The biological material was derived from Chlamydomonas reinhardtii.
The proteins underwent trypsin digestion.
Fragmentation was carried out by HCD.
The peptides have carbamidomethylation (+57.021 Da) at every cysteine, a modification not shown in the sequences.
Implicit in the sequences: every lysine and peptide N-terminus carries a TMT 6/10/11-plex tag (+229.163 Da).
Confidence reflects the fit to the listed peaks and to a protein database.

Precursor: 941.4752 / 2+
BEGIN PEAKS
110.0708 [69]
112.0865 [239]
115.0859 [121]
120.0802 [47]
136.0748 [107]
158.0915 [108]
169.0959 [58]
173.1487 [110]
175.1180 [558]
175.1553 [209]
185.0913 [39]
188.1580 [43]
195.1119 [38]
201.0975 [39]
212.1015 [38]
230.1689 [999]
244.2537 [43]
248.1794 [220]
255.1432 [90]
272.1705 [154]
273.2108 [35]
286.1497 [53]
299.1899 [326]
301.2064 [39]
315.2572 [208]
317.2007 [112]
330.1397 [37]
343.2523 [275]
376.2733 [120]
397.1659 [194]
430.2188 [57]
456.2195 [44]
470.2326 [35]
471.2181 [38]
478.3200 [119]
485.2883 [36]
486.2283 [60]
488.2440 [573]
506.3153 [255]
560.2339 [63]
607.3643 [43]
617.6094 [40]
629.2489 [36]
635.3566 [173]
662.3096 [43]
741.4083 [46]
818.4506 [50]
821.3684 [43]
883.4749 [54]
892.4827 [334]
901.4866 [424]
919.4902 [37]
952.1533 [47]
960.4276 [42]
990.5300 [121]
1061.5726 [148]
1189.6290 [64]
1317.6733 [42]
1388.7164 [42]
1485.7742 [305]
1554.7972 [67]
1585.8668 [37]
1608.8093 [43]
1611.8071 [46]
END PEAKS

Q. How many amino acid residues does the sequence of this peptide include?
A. 16 residues.

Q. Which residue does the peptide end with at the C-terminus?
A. R = arginine.

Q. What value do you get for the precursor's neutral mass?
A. Mass (neutral) 1880.936 Da, computed as (m/z − 1.00728) × 2.

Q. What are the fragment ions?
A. {"112.09": "immonium R-NH3", "120.08": "immonium F", "158.09": "y1-NH3", "175.12": "y1", "230.17": "tag ion", "255.14": "y2-NH3", "272.17": "y2", "397.17": "b1", "818.45": "y8", "821.37": "b5", "892.48": "precursor-H3PO4++", "901.49": "y9-H2O", "919.49": "y9", "990.53": "y10", "1061.57": "y11", "1189.63": "y12", "1317.67": "y13", "1388.72": "y14", "1485.77": "y15"}

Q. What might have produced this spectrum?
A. S(ph)PAQQAATASFAGLPR [0.99]

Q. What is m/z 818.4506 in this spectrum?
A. The peak at m/z 818.4506 belongs to y8, i.e. the last 8 residues (ASFAGLPR), charge 1+.